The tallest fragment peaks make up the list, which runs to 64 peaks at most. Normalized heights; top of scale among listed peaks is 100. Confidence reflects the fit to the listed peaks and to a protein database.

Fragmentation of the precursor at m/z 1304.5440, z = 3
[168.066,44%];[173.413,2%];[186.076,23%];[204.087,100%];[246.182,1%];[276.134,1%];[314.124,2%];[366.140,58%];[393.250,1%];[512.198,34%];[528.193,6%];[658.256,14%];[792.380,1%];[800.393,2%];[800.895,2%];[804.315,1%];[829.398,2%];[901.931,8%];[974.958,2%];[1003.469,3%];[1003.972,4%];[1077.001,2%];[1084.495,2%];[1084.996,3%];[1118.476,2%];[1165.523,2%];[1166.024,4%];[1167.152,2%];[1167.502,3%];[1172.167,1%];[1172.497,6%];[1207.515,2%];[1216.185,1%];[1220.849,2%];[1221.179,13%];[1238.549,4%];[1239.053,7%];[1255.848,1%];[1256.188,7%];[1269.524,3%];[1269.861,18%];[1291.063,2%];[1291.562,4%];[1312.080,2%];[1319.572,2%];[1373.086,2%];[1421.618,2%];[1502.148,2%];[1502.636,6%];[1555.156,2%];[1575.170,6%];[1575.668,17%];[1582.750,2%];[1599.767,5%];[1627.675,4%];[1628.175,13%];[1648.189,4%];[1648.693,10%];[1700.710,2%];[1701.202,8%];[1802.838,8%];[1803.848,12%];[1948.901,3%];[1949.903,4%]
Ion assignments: none
Match: unidentified

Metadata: The sample was sourced from Homo sapiens. The study maps the protease cleavage sites that release shed mesothelin (MSLN) from cells, to support an antibody and CAR T cells that bind the juxta-membrane region. Shed MSLN was immunoaffinity-purified from patient ascites, fractionated and trypsin-digested to identify its C-terminal ends by LC-MS. Experimental condition: extract: anti-MSLN affinity-purified shed MSLN, trypsin digest; fraction: fraction 4. Proteins were cut into peptides with trypsin. The mass spectrometer was Orbitrap Fusion.